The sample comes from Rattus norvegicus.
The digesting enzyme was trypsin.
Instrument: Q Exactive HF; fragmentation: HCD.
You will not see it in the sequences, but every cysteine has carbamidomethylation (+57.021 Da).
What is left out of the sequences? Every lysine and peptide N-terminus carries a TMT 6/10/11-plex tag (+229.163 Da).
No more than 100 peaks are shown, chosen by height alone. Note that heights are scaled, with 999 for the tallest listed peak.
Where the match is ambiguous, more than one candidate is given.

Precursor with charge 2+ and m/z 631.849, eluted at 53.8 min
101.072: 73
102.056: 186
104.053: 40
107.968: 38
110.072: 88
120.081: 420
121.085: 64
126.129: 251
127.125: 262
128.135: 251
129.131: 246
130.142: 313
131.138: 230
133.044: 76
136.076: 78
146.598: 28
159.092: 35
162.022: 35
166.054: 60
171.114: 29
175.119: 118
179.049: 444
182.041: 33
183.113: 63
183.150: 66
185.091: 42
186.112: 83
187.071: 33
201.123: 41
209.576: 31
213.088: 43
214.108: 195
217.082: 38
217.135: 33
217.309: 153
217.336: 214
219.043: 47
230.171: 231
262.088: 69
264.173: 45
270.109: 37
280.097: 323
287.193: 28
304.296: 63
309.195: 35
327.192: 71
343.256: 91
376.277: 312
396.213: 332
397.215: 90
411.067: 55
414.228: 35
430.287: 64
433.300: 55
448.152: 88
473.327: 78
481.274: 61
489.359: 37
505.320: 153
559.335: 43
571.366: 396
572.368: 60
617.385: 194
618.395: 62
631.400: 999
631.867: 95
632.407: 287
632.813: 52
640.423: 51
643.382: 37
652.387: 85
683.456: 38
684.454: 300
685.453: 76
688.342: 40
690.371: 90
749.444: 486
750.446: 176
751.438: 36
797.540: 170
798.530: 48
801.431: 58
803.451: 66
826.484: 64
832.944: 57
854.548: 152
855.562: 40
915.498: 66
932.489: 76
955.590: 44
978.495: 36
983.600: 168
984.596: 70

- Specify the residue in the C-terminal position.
  Cysteine, i.e. C.

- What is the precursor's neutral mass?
  The expression (m/z − 1.00728) × 2 evaluates to 1261.683 Da.

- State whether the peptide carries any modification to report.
  The answer is no.

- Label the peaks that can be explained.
  y1 +C (179.05) | y2 +T (280.10) | b1 +I (343.26) | b3 +LD (571.37) | b4 +I (684.45) | b5 +L (797.54) | b7 +GE (983.60) | y2-H2O (262.09) | y4-H2O (448.15) | imm E (102.06) | imm C(cam) (133.04) | intact tag (230.17) | tag reporter (126.13) | tag reporter (127.13) | tag reporter (128.14) | tag reporter (129.13) | tag reporter (130.14) | tag reporter (131.14) | b3+i (572.37) | b4+i (685.45) | b7+i (984.60)

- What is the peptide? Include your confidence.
  ILDILGETC
Certainty: very high, 99%
Other candidates: none

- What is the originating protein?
  Scaffold attachment factor B1 (Safb, O88453), residues 216 to 224; number of other genes with the same peptide: 1.

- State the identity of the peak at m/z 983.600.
  m/z 983.600, ion b7, the first 7 residues (ILDILGE), charge 1+.